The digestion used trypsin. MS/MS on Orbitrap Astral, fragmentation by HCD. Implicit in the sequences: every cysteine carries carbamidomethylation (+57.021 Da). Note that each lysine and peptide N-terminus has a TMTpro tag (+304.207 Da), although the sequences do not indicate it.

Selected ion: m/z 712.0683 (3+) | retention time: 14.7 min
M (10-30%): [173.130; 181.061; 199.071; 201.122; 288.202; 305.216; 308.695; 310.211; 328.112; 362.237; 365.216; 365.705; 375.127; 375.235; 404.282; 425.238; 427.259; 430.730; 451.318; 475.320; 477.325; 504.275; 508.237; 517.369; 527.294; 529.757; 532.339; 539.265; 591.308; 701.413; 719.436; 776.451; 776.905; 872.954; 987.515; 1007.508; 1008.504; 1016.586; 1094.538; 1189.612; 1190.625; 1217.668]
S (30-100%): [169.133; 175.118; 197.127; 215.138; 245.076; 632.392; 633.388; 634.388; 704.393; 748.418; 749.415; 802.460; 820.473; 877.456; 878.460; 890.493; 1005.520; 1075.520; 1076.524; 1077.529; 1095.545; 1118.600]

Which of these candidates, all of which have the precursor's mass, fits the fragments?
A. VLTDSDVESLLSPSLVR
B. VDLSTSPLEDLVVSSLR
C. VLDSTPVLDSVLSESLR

Answer: C
The matched b and y ions number 4 for A, 7 for B and 15 for C.

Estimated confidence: near certain
Assignments: 820.47: b5; 704.39: y6; 1005.52: y9; 890.49: y8; 802.46: b5-H2O; 1118.60: y10; 632.39: b3; 175.12: y1; 701.41: b4-H2O; 375.24: y3; 591.31: y5; 1016.59: b7; 504.28: y4; 517.37: b2; 404.28: b1; 310.21: int(PVL); 425.24: int(PVLD); 987.52: y9-H2O; 305.22: intact tag; 288.20: y2; 1217.67: y11